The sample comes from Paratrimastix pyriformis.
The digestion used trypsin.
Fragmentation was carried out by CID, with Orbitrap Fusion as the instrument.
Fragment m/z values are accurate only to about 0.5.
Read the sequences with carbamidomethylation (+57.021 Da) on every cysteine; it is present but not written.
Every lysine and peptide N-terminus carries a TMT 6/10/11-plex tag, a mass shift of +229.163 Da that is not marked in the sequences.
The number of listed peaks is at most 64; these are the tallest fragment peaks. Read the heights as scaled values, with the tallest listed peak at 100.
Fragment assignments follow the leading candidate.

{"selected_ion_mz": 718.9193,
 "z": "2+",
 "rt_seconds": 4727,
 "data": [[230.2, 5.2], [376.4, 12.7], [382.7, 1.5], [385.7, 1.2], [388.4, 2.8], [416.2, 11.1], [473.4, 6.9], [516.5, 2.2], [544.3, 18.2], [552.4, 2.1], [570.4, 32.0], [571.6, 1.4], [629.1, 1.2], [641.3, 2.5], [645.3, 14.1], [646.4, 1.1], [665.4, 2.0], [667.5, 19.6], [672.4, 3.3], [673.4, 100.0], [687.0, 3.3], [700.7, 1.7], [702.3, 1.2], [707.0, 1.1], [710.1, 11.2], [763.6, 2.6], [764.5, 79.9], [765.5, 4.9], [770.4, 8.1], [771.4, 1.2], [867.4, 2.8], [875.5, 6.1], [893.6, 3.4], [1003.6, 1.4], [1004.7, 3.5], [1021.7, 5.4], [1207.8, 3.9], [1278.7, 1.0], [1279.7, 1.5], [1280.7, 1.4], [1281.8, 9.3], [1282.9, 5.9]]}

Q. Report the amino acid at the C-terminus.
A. It is lysine (K).

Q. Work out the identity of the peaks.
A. y1 376.4; a1 388.4; b1 416.2; y2 473.4; a2 516.5; b2 544.3; y3-18 552.4; y3 570.4; y3 M+1 571.6; a3 645.3; y4 667.5; b3 673.4; precursor-18^2+ 710.1; y5 764.5; y5 M+1 765.5; b4 770.4; b4 M+1 771.4; b5 867.4; y6-18 875.5; y6 893.6; y7-18 1003.6; y7 1021.7

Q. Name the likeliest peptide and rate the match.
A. WQEPPPPK [near certain, 99%]

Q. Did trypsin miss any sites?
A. None were missed.

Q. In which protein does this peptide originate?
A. U4/U6 small nuclear ribonucleoprotein Prp31 (PAPYR_12035, A0ABQ8U6K0), residues 164 to 171.

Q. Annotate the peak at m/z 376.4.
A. You are looking at y1 at m/z 376.4, which corresponds to the last residue (K), charge 1+.

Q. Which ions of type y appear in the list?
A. y1, y2, y3, y4, y5, y6 and y7.